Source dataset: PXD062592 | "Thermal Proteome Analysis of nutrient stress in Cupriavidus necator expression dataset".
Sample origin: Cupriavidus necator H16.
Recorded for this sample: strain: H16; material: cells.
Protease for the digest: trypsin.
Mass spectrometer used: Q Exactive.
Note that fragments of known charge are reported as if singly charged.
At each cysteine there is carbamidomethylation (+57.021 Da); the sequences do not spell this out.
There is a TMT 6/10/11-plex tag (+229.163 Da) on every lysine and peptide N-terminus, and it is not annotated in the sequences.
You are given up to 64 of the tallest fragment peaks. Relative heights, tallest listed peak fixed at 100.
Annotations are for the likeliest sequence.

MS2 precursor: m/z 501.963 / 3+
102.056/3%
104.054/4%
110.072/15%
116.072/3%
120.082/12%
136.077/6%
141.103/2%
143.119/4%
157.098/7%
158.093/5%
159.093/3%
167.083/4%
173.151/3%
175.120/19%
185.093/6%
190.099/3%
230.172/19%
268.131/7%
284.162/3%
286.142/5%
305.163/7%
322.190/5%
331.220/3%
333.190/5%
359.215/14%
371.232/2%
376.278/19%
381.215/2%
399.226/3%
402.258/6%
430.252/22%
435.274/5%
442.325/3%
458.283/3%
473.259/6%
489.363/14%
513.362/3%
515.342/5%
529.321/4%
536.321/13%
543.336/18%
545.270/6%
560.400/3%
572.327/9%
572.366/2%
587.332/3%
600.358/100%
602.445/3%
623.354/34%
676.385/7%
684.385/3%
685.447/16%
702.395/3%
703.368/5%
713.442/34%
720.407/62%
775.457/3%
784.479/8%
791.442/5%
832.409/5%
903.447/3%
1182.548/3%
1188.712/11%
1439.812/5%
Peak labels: 175.120 y1, 322.190 y2, 435.274 y3, 536.321 y4, 623.354 y5, 720.407 y6, 791.442 y7, 359.215 b1, 430.252 b2, 543.336 b3, 600.358 b4, 713.442 b5, 784.479 b6, 158.093 y1-NH3, 305.163 y2-NH3, 702.395 y6-H2O, 331.220 a1, 402.258 a2, 515.342 a3, 572.366 a4, 685.447 a5, 157.098 PS-CO internal, 167.083 PS-H2O internal, 185.093 PS internal, 268.131 PST-H2O internal, 286.142 PST internal, 399.226 PSTL internal, 102.056 immonium E, 120.082 immonium F, 230.172 whole tag
ID: EALGLAPSTLFR
Certainty: almost certain
Modifications: only the fixed ones
Formula: C66[13C]4H115N16[15N]O19
Theoretical neutral mass: 1502.8660 Da
Matched intensity: 72%
Source protein: Aconitate hydratase B (acnB, Q0K3Q9)
Neutral mass: 1502.867 Da